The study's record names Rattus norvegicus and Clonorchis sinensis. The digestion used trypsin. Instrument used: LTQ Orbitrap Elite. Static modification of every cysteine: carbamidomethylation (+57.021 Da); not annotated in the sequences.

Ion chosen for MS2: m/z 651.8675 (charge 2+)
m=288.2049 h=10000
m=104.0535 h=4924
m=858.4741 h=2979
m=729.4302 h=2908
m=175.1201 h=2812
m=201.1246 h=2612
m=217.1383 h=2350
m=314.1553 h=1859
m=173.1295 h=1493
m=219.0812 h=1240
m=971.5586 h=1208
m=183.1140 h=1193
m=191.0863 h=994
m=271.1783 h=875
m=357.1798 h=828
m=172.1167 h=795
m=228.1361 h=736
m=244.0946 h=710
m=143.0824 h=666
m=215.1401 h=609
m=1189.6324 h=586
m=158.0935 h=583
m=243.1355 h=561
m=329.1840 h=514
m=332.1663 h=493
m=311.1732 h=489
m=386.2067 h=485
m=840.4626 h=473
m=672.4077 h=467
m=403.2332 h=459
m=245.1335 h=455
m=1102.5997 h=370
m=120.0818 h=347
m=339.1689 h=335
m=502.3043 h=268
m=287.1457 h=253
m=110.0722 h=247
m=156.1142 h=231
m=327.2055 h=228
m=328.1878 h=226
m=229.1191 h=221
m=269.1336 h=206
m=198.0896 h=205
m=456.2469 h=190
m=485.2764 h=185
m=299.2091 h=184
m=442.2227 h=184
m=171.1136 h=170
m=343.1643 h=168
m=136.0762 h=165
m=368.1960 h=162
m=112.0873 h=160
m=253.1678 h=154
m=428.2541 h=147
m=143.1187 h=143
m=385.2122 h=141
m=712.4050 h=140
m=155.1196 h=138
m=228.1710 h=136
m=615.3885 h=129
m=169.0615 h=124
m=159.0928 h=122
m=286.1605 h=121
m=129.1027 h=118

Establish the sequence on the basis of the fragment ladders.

Neutral precursor mass: 1301.720 Da, from m/z 651.8675 at charge 2+.

For the y series, read from the C-terminus and start from water plus a proton (19.018):
y1 175.1201: +156.1023 = R
y2 288.2049: +113.0848 = L/I
y3 403.2332: +115.0283 = D
y4 502.3043: +99.0711 = V
y5 615.3885: +113.0842 = L/I
y6 672.4077: +57.0192 = G
y7 729.4302: +57.0225 = G
y8 858.4741: +129.0439 = E
y9 971.5586: +113.0845 = L/I
y10 1102.5997: +131.0411 = M
y11 1189.6324: +87.0327 = S
The whole peptide (MH+) lies 113.10 above the last y ion, matching L/I

The b-ion series, read from the N-terminus, with a start of 1.007 (one proton):
b2 201.1246: +200.1173 = tentatively L/I + S, or T + V, order unknown
b3 332.1663: +131.0417 = M

The peptide ISMIEGGLVDLR is the match, with a theoretical mass of 1301.701 Da. The steps do not tell L from I, so the letters chosen there are not shown by the ladders.

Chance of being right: 0.99
Identified fragments: imm M (104.0535) | imm R-17 (112.0873) | int(GL-28) (143.1187) | y1-17 (158.0935) | int(GL) (171.1136) | a2 (173.1295) | y1 (175.1201) | b2-18 (183.1140) | int(SM-28) (191.0863) | b2 (201.1246) | int(IE-28) (215.1401) | int(MI-28) (217.1383) | int(SM) (219.0812) | int(GGL) (228.1361) | int(DL) (229.1191) | int(IE) (243.1355) | int(EGG) (244.0946) | int(MI) (245.1335) | y2-17 (271.1783) | y2 (288.2049) | b3-18 (314.1553) | int(GGLV) (327.2055) | int(LVD) (328.1878) | b3 (332.1663) | int(IEGG) (357.1798) | int(GLVD) (385.2122) | y3-17 (386.2067) | y3 (403.2332) | y4-17 (485.2764) | y4 (502.3043) | y5 (615.3885) | y6 (672.4077) | y7-17 (712.4050) | y7 (729.4302) | y8-18 (840.4626) | y8 (858.4741) | y9 (971.5586) | y10 (1102.5997) | y11 (1189.6324)